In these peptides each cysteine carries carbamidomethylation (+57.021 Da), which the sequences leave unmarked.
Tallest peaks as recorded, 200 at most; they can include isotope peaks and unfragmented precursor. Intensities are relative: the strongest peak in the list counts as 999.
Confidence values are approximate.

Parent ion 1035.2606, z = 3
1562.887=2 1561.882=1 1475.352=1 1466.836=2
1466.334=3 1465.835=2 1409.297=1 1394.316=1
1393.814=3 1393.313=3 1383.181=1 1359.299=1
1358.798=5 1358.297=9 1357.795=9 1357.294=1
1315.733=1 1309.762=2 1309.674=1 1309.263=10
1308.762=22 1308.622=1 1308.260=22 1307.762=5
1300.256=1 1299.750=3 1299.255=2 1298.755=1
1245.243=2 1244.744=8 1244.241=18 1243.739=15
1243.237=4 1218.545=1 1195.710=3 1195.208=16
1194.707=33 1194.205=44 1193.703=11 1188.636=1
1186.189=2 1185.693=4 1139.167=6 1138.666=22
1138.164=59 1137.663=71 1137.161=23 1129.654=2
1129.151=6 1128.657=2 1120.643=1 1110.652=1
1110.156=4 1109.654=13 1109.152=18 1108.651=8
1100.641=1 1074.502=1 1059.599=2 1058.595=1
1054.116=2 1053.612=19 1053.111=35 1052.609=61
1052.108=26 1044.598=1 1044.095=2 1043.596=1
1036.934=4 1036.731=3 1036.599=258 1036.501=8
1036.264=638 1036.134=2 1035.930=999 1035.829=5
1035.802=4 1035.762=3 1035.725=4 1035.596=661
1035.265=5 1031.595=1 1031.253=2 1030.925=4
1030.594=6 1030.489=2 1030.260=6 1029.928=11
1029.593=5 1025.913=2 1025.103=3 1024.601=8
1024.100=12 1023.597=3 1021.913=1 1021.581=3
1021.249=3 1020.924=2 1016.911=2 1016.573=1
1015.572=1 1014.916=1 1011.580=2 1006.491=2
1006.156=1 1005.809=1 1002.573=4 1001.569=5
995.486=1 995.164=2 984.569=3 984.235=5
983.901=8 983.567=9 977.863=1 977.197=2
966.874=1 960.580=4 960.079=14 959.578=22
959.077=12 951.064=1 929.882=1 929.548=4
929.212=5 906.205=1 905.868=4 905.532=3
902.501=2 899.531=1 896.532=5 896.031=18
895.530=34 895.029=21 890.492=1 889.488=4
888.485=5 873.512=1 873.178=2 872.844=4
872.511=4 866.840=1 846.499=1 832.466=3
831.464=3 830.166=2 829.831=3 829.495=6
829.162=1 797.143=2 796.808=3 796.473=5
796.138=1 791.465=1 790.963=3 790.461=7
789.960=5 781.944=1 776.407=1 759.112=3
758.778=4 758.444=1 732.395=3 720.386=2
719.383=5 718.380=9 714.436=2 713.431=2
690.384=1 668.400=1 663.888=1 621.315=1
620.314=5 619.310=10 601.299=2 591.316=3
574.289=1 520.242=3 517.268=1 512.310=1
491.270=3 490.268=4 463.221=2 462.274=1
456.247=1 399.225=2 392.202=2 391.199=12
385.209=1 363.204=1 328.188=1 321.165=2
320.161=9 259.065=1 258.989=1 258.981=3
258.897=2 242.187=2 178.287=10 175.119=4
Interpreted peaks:
175.119	y1
320.161	b3
321.165	b3 13C
328.188	int VEV
363.204	a4
391.199	b4
392.202	b4 13C
399.225	int AVEV
462.274	a5
463.221	int YAVE
490.268	b5
491.270	b5 13C
591.316	a6
601.299	b6-H2O
619.310	b6
620.314	b6 13C
621.315	b6 13C2
690.384	a7
713.431	y7
714.436	y7 13C
718.380	b7
719.383	b7 13C
720.386	b7 13C2
789.960	y16^2
790.461	y16^2 13C
790.963	y16^2 13C2
791.465	y16^2 13C3
831.464	b8
832.466	b8 13C
846.499	y17^2
888.485	b9
889.488	b9 13C
890.492	b9 13C2
895.029	y18^2
895.530	y18^2 13C
896.031	y18^2 13C2
896.532	y18^2 13C3
959.077	y19^2
959.578	y19^2 13C
960.079	y19^2 13C2
960.580	y19^2 13C3
983.567	b10-H2O
984.569	b10-H2O 13C
1001.569	b10
1002.573	b10 13C
1023.597	y20^2
1029.593	parent-NH3^3
1029.928	parent-NH3^3 13C
1030.260	parent-NH3^3 13C2
1030.594	a11
1031.595	a11 13C
1035.265	parent^3
1043.596	y21-NH3^2
1044.095	y21-NH3^2 13C
1044.598	y21-NH3^2 13C2
1052.108	y21^2
1052.609	y21^2 13C
1053.111	y21^2 13C2
1053.612	y21^2 13C3
1058.595	b11
1059.599	b11 13C
1108.651	y22^2
1109.152	y22^2 13C
1109.654	y22^2 13C2
1110.156	y22^2 13C3
1128.657	y23-NH3^2
1129.151	y23-NH3^2 13C
1129.654	y23-NH3^2 13C2
1137.161	y23^2
1193.703	y24^2
1243.237	y25^2
1298.755	y26-H2O^2
1299.255	y26-NH3^2
1299.750	y26-NH3^2 13C
1300.256	y26-NH3^2 13C2
1307.762	y26^2
1315.733	b13
1357.294	y27^2
1465.835	y29-NH3^2
1466.334	y29-NH3^2 13C
1466.836	y29-NH3^2 13C2
1561.882	y16-NH3
1562.887	y16-NH3 13C
Best hit: GVYAVEVLGLGEKPLPGVANIGTRPTVAGIR
Estimated probability: 99%
Mods: none; Monoisotopic mass: 3102.7554 Da; Mass error: +1.5 ppm; Observed mass: 3102.760 Da

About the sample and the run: The material is from Escherichia coli. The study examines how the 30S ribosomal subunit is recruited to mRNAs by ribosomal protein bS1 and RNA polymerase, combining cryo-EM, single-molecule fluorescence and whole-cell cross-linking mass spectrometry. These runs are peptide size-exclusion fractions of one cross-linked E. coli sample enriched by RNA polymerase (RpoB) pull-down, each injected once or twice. Conditions of this sample: fraction: peptide SEC fraction 6. The digestion used trypsin. Run on Orbitrap Fusion Lumos, fragmented with HCD.